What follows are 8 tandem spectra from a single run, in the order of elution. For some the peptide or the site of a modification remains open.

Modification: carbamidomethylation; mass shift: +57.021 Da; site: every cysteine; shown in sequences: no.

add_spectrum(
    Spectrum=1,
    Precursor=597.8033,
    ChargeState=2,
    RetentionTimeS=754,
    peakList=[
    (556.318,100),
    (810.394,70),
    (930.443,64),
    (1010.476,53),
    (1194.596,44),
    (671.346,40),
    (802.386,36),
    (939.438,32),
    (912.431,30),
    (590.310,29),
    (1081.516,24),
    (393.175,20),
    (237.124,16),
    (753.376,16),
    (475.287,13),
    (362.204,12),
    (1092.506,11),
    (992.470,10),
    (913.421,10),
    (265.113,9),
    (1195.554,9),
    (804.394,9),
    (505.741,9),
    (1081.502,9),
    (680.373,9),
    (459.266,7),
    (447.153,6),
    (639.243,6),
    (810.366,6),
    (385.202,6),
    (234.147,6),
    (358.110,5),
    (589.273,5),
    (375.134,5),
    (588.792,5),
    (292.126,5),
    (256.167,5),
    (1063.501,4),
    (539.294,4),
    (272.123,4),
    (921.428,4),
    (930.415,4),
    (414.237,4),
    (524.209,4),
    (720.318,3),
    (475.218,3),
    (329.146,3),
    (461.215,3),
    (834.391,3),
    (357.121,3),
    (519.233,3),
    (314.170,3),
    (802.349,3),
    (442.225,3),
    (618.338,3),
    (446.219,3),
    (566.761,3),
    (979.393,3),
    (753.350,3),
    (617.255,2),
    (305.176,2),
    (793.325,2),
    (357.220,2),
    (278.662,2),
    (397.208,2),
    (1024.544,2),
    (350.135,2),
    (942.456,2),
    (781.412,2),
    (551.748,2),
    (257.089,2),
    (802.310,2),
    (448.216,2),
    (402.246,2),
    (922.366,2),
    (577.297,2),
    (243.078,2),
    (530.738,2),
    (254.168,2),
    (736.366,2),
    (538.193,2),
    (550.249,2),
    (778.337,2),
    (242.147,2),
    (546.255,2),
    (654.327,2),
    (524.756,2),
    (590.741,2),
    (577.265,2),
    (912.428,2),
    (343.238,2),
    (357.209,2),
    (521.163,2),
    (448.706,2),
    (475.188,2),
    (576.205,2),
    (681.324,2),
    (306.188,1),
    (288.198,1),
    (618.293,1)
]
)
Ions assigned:
- 234.147: y(2) +SK
- 305.176: y(3) +A
- 362.204: y(4) +G
- 475.287: y(5) +L
- 590.310: y(6) +D
- 753.376: y(7) +Y
- 810.394: y(8) +G
- 939.438: y(9) +E
- 1010.476: y(10) +A
- 505.741: y(10) 2+
- 1081.516: y(11) +A
- 256.167: b(3) +LAA
- 385.202: b(4) +E
- 442.225: b(5) +G
- 720.318: b(7) +YD
- 921.428: y(9)-H2O
- 461.215: y(9)-H2O 2+
- 992.470: y(10)-H2O
- 1063.501: y(11)-H2O
- 357.209: a(4)
- 588.792: p-H2O 2+
- 1194.596: p
- 272.123: internal AAE
- 329.146: internal AAEG
- 350.135: internal EGY
Best match: LAAEGYDLGASK
Posterior probability: 99%
Backbone bonds with an ion: 10 of 11
Taxon: Akkermansia muciniphila

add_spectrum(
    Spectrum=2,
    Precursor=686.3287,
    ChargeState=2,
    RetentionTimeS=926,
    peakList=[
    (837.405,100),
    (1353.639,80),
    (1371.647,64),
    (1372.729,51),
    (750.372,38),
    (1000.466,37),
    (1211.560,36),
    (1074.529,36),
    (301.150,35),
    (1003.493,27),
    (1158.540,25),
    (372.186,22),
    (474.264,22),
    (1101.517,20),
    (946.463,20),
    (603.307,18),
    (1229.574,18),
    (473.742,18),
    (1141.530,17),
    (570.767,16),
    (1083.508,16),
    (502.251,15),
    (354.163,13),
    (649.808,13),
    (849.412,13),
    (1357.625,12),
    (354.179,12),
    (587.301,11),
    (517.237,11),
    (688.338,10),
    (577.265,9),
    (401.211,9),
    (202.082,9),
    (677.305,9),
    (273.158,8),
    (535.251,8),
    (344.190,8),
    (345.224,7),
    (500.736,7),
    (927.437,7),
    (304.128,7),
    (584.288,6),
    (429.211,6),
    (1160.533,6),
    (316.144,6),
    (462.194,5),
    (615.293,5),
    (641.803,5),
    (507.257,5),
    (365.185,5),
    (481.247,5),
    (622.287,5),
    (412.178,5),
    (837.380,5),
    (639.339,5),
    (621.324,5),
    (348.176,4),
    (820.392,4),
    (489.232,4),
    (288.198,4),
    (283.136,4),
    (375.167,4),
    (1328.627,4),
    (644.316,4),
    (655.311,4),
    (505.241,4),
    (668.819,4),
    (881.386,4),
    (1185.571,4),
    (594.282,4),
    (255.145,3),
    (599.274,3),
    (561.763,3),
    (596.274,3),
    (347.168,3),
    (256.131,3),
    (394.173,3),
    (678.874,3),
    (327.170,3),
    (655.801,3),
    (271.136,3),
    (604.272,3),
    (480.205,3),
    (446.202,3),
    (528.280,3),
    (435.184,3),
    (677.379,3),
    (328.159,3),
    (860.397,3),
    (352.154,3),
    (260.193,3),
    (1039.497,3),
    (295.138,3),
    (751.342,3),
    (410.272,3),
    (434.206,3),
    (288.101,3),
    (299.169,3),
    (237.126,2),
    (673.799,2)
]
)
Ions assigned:
- 288.198: y(2) +LR
- 345.224: y(3) +G
- 474.264: y(4) +E
- 603.307: y(5) +E
- 750.372: y(6) +F
- 837.405: y(7) +S
- 1000.466: y(8) +Y
- 500.736: y(8) 2+
- 1101.517: y(9) +T
- 1158.540: y(10) +G
- 1229.574: y(11) +A
- 615.293: y(11) 2+
- 271.136: b(4)
- 372.186: b(5) +T
- 535.251: b(6) +Y
- 622.287: b(7) +S
- 820.392: y(7)-NH3
- 1083.508: y(9)-H2O
- 570.767: y(10)-H2O 2+
- 1211.560: y(11)-H2O
- 641.803: y(12)-H2O 2+
- 354.179: b(5)-H2O
- 517.237: b(6)-H2O
- 604.272: b(7)-H2O
- 751.342: b(8)-H2O
- 344.190: a(5)
- 507.257: a(6)
- 594.282: a(7)
- 1371.647: p
- 301.150: internal AAGT
Best match: AAAGTYSFEEGLR
Posterior probability: 99%
Backbone bonds with an ion: 10 of 12
Taxon: Akkermansia muciniphila

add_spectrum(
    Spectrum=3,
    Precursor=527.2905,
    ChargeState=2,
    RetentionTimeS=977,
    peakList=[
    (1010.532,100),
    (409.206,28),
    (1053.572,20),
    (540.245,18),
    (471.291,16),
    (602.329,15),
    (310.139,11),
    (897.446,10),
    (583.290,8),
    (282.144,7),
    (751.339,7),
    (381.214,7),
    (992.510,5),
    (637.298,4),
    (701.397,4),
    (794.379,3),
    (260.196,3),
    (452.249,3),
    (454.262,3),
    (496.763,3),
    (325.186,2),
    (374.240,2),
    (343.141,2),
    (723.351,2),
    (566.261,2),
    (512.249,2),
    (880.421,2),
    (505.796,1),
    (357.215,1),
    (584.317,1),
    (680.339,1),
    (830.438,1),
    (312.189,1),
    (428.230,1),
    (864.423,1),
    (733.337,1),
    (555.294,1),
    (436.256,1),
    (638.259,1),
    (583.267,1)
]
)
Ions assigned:
- 260.196: y(2) +LK
- 374.240: y(3) +N
- 471.291: y(4) +P
- 602.329: y(5) +M
- 701.397: y(6) +V
- 452.249: b(5)
- 583.290: b(6) +M
- 680.339: b(7) +P
- 794.379: b(8) +N
- 357.215: y(3)-NH3
- 454.262: y(4)-NH3
- 555.294: a(6)
- 1053.572: p
Best match: AIGE(-18.01)VMPNLK
Posterior probability: 55%
Close rivals: something unlisted, probability 45%

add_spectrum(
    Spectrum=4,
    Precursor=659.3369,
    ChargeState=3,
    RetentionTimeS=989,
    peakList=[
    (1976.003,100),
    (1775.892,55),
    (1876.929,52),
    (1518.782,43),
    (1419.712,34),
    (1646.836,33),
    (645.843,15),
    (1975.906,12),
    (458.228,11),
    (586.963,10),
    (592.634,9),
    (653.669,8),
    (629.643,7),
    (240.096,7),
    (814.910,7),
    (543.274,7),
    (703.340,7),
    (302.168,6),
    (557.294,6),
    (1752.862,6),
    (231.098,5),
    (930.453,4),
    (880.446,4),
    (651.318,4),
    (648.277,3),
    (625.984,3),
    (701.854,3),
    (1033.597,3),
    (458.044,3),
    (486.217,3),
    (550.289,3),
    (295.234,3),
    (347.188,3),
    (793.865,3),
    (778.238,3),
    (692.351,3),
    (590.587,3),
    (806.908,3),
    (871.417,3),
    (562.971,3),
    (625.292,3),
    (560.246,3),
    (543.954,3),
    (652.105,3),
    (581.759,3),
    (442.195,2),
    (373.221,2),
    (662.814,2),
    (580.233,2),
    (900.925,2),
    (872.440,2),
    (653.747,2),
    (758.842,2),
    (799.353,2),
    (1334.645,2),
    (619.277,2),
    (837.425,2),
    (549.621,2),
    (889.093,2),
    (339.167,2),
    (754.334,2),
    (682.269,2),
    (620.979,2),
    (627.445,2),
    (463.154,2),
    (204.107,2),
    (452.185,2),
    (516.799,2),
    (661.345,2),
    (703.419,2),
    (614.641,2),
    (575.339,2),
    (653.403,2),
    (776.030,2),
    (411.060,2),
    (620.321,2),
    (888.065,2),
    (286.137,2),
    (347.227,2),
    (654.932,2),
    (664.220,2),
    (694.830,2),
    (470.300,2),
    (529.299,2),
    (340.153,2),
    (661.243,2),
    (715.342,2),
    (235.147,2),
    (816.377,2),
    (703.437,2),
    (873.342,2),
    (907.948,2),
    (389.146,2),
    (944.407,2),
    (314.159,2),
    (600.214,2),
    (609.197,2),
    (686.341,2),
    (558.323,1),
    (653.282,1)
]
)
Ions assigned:
- 347.227: y(3) +ISK
- 575.339: y(5) +DI
- 703.437: y(6) +K
- 516.799: y(9) 2+ +ETV
- 645.843: y(11) 2+ +EE
- 1419.712: y(12) +E
- 1518.782: y(13) +V
- 1646.836: y(14) +Q
- 549.621: y(14) 3+
- 1775.892: y(15) +E
- 592.634: y(15) 3+
- 1876.929: y(16) +T
- 458.228: b(4)
- 557.294: b(5) +V
- 686.341: b(6) +E
- 944.407: b(8) +EE
- 758.842: b(13) 2+
- 558.323: y(5)-NH3
- 701.854: y(12)-NH3 2+
- 814.910: y(14)-H2O 2+
- 930.453: y(16)-NH3 2+
- 302.168: a(3)
- 529.299: a(5)
- 653.669: p-NH3 3+
- 1976.003: p
- 231.098: internal TE
- 486.217: internal EQVE
Best match: VTEQVEEEETVKDIISK
Posterior probability: 99%
Backbone bonds with an ion: 11 of 16
Taxon: Akkermansia muciniphila

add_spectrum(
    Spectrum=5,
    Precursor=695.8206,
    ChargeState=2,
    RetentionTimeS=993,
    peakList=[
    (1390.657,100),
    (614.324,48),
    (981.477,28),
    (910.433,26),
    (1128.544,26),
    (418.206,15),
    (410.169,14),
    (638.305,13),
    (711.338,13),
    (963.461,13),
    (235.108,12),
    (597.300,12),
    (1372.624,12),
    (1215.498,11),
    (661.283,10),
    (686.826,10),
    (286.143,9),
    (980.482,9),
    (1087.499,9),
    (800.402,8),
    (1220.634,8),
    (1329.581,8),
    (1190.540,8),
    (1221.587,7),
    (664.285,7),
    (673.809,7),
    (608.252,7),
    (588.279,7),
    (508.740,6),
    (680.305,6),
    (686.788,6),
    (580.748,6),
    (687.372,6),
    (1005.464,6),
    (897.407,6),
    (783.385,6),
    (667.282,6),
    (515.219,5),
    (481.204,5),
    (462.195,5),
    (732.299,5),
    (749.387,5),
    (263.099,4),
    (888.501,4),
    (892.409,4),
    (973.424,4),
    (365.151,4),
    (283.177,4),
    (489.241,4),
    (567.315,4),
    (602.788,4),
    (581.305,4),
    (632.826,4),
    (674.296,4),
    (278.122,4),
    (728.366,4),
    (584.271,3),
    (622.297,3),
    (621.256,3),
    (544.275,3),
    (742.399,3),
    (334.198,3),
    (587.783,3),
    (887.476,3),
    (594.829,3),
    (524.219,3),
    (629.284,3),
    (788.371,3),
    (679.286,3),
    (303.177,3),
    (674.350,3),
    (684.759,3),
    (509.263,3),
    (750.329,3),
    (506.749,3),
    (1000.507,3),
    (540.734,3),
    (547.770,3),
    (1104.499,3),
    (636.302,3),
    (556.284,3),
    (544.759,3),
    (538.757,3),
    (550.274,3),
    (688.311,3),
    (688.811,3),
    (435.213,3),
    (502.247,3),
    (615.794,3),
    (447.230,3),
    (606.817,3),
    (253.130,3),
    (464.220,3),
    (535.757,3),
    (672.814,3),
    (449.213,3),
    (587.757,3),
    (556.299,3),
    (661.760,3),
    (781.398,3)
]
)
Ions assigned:
- 303.177: y(2) +QR
- 418.206: y(3) +D
- 614.324: y(5) +PV
- 711.338: y(6) +N(-17.03)
- 910.433: y(8) +QA
- 981.477: y(9) +A
- 1128.544: y(10) +F
- 638.305: y(11) 2+ +F
- 263.099: b(2) +DF
- 410.169: b(3) +F
- 481.204: b(4) +A
- 680.305: b(6) +QA
- 973.424: b(9) +N(-17.03)PV
- 597.300: y(5)-NH3
- 963.461: y(9)-H2O
- 235.108: a(2)
- 686.826: p-H2O 2+
Best match: DFFAQAN(-17.03)PVDQR
Posterior probability: 65%
Close rivals: DFFAQ(-17.03)ANPVDQR, probability 10%; something unlisted, probability 25%

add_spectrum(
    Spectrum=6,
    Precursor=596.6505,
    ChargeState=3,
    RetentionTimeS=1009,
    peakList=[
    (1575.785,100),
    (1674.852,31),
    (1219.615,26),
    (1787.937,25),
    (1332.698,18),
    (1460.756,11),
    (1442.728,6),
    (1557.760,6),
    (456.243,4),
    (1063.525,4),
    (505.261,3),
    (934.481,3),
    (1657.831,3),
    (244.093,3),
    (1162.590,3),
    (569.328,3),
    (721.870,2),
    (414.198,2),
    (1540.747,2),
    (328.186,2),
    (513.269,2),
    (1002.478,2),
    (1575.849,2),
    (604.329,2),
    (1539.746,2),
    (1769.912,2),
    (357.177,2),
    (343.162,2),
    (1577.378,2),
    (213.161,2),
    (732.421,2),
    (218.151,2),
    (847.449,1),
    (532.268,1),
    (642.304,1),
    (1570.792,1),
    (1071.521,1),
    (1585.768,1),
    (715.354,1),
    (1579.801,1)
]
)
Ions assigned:
- 218.151: y(2) +AK
- 505.261: y(5) +TAD
- 604.329: y(6) +V
- 732.421: y(7) +K
- 847.449: y(8) +D
- 934.481: y(9) +S
- 1063.525: y(10) +E
- 532.268: y(10) 2+
- 1162.590: y(11) +V
- 1219.615: y(12) +G
- 1332.698: y(13) +L
- 1460.756: y(14) +Q
- 1575.785: y(15) +D
- 1674.852: y(16) +V
- 213.161: b(2) +IV
- 328.186: b(3) +D
- 456.243: b(4) +Q
- 569.328: b(5) +L
- 1570.792: b(15)
- 721.870: y(14)-H2O 2+
- 1557.760: y(15)-H2O
- 1657.831: y(16)-NH3
- 1787.937: p
- 244.093: internal DQ
- 343.162: internal VDQ
- 357.177: internal DQL
- 414.198: internal DQLG
Best match: IVDQLGVESDKVTADAK
Posterior probability: 99%
Backbone bonds with an ion: 13 of 16
Taxon: Akkermansia muciniphila

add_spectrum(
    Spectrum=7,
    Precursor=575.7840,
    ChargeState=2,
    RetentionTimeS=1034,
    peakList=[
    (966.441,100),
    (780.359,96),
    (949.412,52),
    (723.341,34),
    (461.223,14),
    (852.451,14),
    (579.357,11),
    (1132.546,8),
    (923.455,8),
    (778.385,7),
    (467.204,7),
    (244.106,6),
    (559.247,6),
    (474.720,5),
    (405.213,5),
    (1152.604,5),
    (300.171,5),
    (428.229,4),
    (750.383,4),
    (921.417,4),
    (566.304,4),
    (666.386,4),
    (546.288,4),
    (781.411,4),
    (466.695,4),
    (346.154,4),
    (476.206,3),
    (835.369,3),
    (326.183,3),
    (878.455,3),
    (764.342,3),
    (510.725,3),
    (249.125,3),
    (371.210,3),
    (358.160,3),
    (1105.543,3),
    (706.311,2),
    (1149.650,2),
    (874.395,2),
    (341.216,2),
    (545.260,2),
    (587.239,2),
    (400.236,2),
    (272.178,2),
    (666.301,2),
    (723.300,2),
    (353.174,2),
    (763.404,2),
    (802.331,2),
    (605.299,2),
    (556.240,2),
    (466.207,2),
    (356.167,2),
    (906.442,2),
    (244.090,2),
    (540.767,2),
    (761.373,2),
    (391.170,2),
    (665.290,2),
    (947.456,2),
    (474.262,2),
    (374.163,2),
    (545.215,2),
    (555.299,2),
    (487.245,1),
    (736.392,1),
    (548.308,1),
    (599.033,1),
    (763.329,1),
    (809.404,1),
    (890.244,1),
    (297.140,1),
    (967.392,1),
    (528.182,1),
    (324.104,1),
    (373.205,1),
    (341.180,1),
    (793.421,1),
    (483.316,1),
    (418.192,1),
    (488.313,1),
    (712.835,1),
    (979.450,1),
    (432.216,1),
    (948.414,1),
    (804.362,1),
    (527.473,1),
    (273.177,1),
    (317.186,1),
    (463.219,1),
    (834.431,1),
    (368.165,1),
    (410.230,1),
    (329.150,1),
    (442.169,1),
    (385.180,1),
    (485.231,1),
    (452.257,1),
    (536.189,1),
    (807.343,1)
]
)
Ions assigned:
- 405.213: y(3) +TER
- 723.341: y(6) +FNG
- 780.359: y(7) +G
- 966.441: y(8) +W
- 371.210: b(3) +AIW
- 428.229: b(4) +G
- 559.247: y(5)-NH3
- 706.311: y(6)-NH3
- 353.174: y(6)-H2O 2+
- 763.329: y(7)-NH3
- 948.414: y(8)-H2O
- 949.412: y(8)-NH3
- 474.720: y(8)-H2O 2+
- 400.236: a(4)
- 244.106: internal WG
- 272.178: internal IW-CO
- 300.171: internal IW
Best match: AIWGFNGTER
Posterior probability: 65%
Close rivals: something unlisted, probability 35%

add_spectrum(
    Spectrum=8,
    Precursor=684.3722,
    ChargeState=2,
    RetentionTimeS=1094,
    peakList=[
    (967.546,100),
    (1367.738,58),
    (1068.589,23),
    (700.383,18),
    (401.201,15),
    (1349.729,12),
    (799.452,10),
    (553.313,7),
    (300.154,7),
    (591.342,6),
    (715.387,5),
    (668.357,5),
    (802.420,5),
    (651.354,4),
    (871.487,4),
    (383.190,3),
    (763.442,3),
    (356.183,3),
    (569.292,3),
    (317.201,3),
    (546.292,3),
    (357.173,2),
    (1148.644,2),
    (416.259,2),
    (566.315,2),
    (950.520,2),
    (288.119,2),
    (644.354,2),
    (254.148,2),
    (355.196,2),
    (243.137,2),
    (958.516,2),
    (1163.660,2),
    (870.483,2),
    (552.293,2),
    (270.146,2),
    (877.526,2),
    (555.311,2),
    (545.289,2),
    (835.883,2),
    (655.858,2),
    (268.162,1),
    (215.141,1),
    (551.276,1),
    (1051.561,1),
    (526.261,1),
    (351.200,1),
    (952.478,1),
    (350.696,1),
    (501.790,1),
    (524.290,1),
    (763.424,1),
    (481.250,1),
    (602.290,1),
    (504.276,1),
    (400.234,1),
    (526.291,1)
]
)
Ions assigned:
- 416.259: y(4)
- 553.313: y(5) +H
- 700.383: y(6) +F
- 350.696: y(6) 2+
- 799.452: y(7) +V
- 400.234: y(7) 2+
- 870.483: y(8) +A
- 967.546: y(9) +P
- 1068.589: y(10) +T
- 591.342: y(11) 2+ +L
- 655.858: y(12) 2+ +E
- 300.154: b(3) +GEL
- 401.201: b(4) +T
- 569.292: b(6) +PA
- 668.357: b(7) +V
- 952.478: b(9) +FH
- 1051.561: b(10) +V
- 526.291: b(10) 2+
- 950.520: y(9)-NH3
- 1163.660: y(11)-H2O
- 383.190: b(4)-H2O
- 551.276: b(6)-H2O
- 1367.738: p
- 268.162: internal PAV
- 552.293: internal PAVFH
- 651.354: internal PAVFHV
Best match: GELTPAVFHVAAR
Posterior probability: 99%
Backbone bonds with an ion: 10 of 12
Taxon: Akkermansia muciniphila

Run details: This sample is of Akkermansia muciniphila ATCC BAA-835 origin. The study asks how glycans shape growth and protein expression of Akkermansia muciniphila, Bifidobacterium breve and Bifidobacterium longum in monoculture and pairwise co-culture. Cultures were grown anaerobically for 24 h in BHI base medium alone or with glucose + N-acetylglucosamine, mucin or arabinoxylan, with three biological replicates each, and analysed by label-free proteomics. Cleavage enzyme: trypsin. MS/MS acquired on timsTOF Pro.